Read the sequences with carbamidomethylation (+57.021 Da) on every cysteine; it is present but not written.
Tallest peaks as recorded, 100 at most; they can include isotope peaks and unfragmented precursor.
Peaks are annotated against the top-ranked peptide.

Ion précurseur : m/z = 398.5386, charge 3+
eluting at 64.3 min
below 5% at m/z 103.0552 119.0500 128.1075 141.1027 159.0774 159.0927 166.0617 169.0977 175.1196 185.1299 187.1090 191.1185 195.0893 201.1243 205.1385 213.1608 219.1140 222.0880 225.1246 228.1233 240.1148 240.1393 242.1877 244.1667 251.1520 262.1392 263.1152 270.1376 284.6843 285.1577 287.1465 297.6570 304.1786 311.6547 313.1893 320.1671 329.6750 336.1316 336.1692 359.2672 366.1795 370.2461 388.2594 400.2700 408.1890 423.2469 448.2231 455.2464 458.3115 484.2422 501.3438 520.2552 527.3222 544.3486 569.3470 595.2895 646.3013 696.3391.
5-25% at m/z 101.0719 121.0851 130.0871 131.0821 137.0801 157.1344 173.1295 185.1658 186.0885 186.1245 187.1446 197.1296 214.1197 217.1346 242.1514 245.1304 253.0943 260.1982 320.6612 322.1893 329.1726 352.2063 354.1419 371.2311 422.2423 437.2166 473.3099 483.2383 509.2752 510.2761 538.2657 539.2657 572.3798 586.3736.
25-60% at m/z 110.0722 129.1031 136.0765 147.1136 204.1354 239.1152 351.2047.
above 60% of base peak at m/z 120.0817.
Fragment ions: 147.1136 (y1) | 204.1354 (y2) | 351.2047 (y3) | 422.2423 (y4) | 509.2752 (y5) | 185.1299 (b2) | 322.1893 (b3) | 437.2166 (b4) | 219.1140 (b4^2) | 538.2657 (b5) | 129.1031 (y1-H2O) | 130.0871 (y1-NH3) | 186.1245 (y2-H2O) | 187.1090 (y2-NH3) | 304.1786 (b3-H2O) | 520.2552 (b5-H2O) | 157.1344 (a2) | 131.0821 (internal SA-CO) | 159.0774 (internal SA) | 251.1520 (internal LH) | 253.0943 (internal HD) | 336.1316 (internal HDT-H2O) | 354.1419 (internal HDT) | 366.1795 (internal LHD) | 110.0722 (imm. H) | 120.0817 (imm. F) | 121.0851 (imm. F isotope) | 205.1385 (y2 isotope) | 352.2063 (y3 isotope) | 423.2469 (y4 isotope) | 510.2761 (y5 isotope) | 539.2657 (b5 isotope)
Proposed peptide: ALHDTFSAFGK, 99%
PTMs: none
Calculated monoisotopic mass: 1192.5877 Da
Bond coverage: 9 of 10
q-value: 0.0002
Protein's organism: Candida albicans
Precursor neutral mass: 1192.594 Da

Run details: The specimen is from Candida albicans. Recorded for this sample: material: isolated mitochondria; extract: FASP trypsin digest. The protease used was trypsin. How were the spectra acquired? On LTQ Orbitrap Elite, using HCD.